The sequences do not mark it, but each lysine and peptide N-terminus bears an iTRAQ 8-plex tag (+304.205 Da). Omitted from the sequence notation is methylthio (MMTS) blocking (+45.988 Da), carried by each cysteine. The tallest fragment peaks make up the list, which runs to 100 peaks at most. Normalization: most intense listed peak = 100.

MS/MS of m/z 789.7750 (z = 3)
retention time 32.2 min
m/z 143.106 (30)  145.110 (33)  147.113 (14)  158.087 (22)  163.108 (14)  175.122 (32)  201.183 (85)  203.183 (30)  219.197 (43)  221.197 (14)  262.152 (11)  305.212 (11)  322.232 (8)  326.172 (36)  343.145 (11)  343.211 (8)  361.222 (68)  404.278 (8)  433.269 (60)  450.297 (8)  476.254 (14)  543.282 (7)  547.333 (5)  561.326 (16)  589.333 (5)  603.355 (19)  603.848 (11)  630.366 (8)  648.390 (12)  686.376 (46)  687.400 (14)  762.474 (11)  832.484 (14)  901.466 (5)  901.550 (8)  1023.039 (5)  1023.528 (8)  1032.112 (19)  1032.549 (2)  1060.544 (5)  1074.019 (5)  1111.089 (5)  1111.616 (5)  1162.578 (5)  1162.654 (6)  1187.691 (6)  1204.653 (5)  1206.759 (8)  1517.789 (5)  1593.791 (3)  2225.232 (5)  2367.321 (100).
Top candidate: QQSIAGSADSKPIDVSR
How sure: confident
Modifications: only the fixed ones
Chemical formula: C86[13C]14H171N29[15N]2O34
Calculated mass: 2366.3015 Da
Precursor mass error: +0.7 ppm
Bonds covered: 10 of 16
Protein: Aminoacyl tRNA synthase complex-interacting multifunctional protein 1 (AIMP1, Q12904)
Location: 138-154
Organism: Homo sapiens
Peak annotations: y1 (175.122) | y2 (262.152) | tag ion (305.212) | internal PID (326.172) | y3-H2O (343.211) | y3 (361.222) | b1 (433.269) | y4 (476.254) | b2 (561.326) | y5 (589.333) | y8++ (603.355) | y6 (686.376) | y10-H2O++ (687.400) | b5 (832.484) | b9 (1162.578) | y8-H2O (1187.691) | precursor (2367.321)

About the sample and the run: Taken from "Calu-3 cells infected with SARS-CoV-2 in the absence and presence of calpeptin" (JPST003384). Sample source (organism): Homo sapiens. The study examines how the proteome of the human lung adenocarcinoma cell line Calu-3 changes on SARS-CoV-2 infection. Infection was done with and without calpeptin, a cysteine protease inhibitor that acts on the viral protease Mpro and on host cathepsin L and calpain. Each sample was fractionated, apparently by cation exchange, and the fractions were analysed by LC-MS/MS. The sample: strain: Calu-3; material: cells. Proteolysis: trypsin. Acquisition instrument: TripleTOF 5600.